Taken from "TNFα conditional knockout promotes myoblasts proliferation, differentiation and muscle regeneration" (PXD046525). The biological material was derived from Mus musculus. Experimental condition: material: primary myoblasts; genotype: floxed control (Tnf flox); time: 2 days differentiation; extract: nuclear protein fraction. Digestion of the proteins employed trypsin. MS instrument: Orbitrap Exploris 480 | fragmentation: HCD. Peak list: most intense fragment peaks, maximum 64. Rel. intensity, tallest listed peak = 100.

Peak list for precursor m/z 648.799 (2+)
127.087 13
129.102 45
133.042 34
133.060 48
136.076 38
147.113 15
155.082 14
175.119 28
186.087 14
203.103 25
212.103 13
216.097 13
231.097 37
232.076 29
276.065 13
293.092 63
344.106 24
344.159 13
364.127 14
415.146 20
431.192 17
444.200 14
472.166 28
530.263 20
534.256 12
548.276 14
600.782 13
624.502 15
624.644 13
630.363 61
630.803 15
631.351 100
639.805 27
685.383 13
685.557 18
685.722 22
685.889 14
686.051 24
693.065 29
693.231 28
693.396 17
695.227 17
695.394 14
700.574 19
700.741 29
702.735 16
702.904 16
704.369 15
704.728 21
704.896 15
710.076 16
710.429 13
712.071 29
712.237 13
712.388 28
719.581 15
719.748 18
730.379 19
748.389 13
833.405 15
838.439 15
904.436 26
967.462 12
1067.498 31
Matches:
1. SPYTVTVGQAC[Carbamidomethyl]N, good, 90%
Modifications: carbamidomethylation on C11
Chemical formula: C54H85N15O20S
Calculated mass: 1295.5816 Da
Explained intensity: 22%
Cleavages seen: 5 of 11
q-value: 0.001
Source protein: Filamin-A (Flna, Q8BTM8)
Residues: 468-479
Organism: Mus musculus
Peptide ends: one end was not made by the enzyme
Order taken from the database: S1-V5, T6-V7, G8-Q9
Assignments:
immonium C(cam) 133.042
y1 133.060
immonium Y 136.076
y2-NH3 276.065
y2 293.092
y3 364.127
b4-H2O 431.192
b5-H2O 530.263
b5 548.276
parent-H2O 2+ 639.805
b7-H2O 730.379
b7 748.389